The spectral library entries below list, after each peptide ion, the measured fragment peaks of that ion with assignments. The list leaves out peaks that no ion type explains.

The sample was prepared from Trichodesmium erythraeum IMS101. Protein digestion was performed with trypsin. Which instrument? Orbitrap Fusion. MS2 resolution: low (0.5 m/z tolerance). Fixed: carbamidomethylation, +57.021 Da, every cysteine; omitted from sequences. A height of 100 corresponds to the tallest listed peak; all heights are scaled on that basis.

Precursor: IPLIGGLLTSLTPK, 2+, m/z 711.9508
183.06=71 (a2)
211.15=100 (b2)
226.12=12 (y2-18)
243.95=23 (y2)
324.13=34 (b3)
345.18=13 (y3)
409.16=12 (a4)
437.13=11 (b4)
465.31=15 (y9(2+))
476.23=10 (b5-18)
646.29=15 (y6)
929.49=12 (y9)
986.43=42 (y10)
1081.58=13 (y11-18)
1099.58=52 (y11)
1100.55=21 (y11+i)
1212.58=21 (y12)
1213.68=11 (y12+i)
Match probability: 0.99

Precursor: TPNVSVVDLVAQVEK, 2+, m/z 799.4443
170.98=56 (a2)
199.04=88 (b2)
276.10=50 (y2)
313.06=81 (b3)
499.13=55 (b5)
574.25=100 (y5)
812.38=53 (b8)
1000.50=57 (y9)
1186.54=86 (y11)
Match probability: 0.98